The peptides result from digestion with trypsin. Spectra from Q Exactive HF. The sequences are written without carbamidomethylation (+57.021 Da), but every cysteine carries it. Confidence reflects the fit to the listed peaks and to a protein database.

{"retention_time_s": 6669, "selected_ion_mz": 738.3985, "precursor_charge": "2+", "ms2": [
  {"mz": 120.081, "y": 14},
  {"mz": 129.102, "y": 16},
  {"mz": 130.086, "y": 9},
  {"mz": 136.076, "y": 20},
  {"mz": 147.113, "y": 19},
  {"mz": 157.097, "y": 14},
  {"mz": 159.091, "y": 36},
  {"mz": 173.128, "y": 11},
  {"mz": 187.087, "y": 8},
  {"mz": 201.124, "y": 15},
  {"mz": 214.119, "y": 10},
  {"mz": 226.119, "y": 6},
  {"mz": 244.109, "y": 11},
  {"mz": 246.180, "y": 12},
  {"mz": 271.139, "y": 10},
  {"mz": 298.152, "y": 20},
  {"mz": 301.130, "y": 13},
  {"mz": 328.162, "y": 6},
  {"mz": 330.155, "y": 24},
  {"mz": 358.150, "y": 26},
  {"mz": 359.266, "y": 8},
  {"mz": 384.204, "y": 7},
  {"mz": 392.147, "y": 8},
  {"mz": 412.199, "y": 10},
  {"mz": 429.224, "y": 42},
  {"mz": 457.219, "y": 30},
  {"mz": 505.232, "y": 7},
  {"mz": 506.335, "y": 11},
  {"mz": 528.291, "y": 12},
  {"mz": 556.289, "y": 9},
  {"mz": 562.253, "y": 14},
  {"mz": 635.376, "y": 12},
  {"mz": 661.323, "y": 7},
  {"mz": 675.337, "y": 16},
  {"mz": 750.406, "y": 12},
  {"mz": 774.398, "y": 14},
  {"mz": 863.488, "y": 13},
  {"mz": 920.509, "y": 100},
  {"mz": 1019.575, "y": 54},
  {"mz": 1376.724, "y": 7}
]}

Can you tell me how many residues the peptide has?
The peptide has 14 residues.

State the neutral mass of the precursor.
Evaluating 2 × (m/z − 1.00728) gives 1474.782 Da.

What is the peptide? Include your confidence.
VGGGWVGLDEFLVK (prob. 99%)

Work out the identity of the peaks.
147.11 is y1 | 246.18 is y2 | 359.27 is y3 | 506.34 is y4 | 635.38 is y5 | 750.41 is y6 | 863.49 is y7 | 920.51 is y8 | 1019.58 is y9 | 1376.72 is y13 | 157.10 is b2 | 214.12 is b3 | 271.14 is b4 | 457.22 is b5 | 556.29 is b6 | 130.09 is y1-NH3 | 129.10 is a2 | 429.22 is a5 | 528.29 is a6 | 244.11 is internal GW | 301.13 is internal GGW | 358.15 is internal GGGW | 392.15 is internal DEF | 505.23 is internal LDEF | 120.08 is F immonium | 159.09 is W immonium